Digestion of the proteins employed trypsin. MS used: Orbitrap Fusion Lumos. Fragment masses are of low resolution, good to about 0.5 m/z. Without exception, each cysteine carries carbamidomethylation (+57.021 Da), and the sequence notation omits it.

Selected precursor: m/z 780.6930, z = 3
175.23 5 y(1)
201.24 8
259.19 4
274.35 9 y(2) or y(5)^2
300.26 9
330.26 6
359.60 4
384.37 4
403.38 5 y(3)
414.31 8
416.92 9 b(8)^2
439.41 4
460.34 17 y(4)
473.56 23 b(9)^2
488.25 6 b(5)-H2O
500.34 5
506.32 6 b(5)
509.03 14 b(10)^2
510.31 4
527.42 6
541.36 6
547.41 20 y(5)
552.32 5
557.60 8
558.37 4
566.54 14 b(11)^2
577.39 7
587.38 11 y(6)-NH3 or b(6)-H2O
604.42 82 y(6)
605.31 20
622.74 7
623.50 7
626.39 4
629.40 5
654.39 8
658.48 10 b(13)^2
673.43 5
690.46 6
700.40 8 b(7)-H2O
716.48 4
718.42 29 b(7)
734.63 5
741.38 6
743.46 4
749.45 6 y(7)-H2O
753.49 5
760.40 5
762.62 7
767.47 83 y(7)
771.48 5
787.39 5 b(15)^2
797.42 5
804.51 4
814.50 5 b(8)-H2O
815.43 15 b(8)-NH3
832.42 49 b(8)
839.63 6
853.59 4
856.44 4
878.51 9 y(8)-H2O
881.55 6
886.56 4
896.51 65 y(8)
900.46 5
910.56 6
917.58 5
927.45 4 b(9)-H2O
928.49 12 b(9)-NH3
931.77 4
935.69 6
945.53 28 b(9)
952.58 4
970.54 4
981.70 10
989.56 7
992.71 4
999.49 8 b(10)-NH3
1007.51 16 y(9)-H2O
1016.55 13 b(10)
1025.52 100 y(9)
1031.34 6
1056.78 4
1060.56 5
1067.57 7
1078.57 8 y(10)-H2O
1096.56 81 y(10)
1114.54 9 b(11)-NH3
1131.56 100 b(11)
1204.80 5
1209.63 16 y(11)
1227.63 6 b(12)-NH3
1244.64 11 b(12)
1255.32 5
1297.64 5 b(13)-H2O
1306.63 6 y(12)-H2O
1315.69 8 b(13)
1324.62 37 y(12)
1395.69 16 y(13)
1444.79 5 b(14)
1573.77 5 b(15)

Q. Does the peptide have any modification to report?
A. Yes, record oxidation on M1.

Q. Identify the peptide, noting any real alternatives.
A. M[+15.9949]GADDVLNLADLAEEYGSGEVR
Confidence in the match: 0.99